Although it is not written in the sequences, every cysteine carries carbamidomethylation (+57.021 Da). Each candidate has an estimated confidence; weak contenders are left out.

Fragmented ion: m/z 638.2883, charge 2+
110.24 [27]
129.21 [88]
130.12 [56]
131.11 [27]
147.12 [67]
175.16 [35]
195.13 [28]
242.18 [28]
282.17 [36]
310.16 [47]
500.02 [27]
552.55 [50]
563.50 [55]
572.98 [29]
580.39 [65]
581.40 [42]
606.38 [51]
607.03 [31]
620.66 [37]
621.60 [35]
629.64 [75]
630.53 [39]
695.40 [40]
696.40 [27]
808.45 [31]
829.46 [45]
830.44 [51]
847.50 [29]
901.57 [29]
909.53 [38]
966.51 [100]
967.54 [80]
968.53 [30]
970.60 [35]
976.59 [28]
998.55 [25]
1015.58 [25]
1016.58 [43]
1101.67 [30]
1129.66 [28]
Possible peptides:
1. DGHGTIDSGNFR: confident
Modified residues: none
Precursor mass error: -1.5 ppm
Matched intensity: 36%
Cleavages seen: 7 of 11
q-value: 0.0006
Protein match: EF-hand domain-containing protein (A0A913X7K1)
Location: 94-105
Taxon: Exaiptasia diaphana
Measured neutral mass: 1274.562 Da
Stretches of unproven order: D1-G2, S8-F11
Fragment assignments:
| m/z | ion |
|---|---|
| 110.24 | immonium H |
| 175.16 | y1 |
| 282.17 | a3 |
| 310.16 | b3 |
| 552.55 | y10^2+ |
| 580.39 | y5 |
| 629.64 | precursor-H2O^2+ |
| 695.40 | y6 |
| 696.40 | b7 |
| 808.45 | y7 |
| 909.53 | y8 |
| 966.51 | y9 |
| 1101.67 | b11 |

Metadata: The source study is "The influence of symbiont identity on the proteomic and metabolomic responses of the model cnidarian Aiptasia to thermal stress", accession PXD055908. Source species: Exaiptasia diaphana. Conditions of this sample: material: host tissue fraction (symbionts removed). The sample was digested using trypsin. The mass spectrometer used was Orbitrap Fusion Lumos, with HCD as the fragmentation method. Fragments were measured at unit resolution, so match them within 0.5 m/z.